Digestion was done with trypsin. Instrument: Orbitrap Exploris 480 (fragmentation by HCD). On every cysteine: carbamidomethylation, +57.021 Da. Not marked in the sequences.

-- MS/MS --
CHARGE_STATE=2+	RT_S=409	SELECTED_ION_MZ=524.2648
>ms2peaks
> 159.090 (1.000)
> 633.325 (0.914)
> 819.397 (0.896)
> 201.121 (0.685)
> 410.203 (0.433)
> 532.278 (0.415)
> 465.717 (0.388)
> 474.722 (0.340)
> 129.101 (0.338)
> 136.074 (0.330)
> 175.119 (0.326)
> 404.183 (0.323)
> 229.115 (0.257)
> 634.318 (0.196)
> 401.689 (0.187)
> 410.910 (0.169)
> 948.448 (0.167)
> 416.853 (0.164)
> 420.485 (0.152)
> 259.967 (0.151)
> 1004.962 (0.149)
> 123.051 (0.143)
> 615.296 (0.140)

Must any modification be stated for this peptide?
Negative.

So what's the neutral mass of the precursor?
1046.515 Da, found by subtracting 1.00728 from the m/z and multiplying the difference by 2.

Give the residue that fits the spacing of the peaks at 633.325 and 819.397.
The spacing of 186.072 matches tryptophan (W), whose residue mass is 186.079.

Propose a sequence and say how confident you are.
VEWTKNDR
Chance of being right: 0.99
Not ruled out: none

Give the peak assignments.
159.090 = imm(W); 633.325 = y5; 819.397 = y6; 201.121 = a2; 410.203 = y6 2+; 532.278 = y4; 465.717 = y7-H2O 2+; 474.722 = y7 2+; 175.119 = y1; 404.183 = y3; 229.115 = b2; 401.689 = y6-NH3 2+; 948.448 = y7

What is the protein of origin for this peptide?
Serine/arginine-rich splicing factor RS41 (RS41, P92966), residues 69 to 76 (not unique: other genes encoding it, 2).

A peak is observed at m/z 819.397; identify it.
At m/z 819.397: y6, corresponding to the last 6 residues (WTKNDR), charge 1+.

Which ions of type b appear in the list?
b2.